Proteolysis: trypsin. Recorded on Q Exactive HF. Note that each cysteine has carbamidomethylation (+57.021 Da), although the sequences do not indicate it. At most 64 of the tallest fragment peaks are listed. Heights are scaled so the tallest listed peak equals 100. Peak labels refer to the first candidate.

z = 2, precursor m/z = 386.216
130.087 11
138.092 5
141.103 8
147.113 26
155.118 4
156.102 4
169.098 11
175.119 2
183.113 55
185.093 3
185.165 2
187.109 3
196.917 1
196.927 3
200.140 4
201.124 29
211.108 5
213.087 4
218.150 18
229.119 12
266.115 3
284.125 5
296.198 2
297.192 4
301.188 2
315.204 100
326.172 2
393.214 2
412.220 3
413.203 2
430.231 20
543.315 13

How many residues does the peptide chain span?
Peptide length = 7 residues.

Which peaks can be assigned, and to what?
y1-NH3 = 130.087; internal-PA-CO = 141.103; y1 = 147.113; internal-PA = 169.098; internal-DP-CO = 185.093; y2-H2O = 200.140; a2 = 201.124; b2-H2O = 211.108; internal-DP = 213.087; y2 = 218.150; b2 = 229.119; internal-DPA = 284.125; y3-H2O = 297.192; y3 = 315.204; internal-IDP = 326.172; y4-H2O = 412.220; y4-NH3 = 413.203; y4 = 430.231; y5 = 543.315

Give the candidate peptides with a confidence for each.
{"EVIDPAK": "98%"}

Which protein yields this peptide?
Alpha-2-HS-glycoprotein (AHSG, A0A5F5Q0V8), residues 211 to 217; the same sequence is also encoded elsewhere (other genes: 1).

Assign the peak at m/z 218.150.
Identity of m/z 218.150: y2 - the last 2 residues (AK), charge 1+.

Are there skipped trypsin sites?
Zero.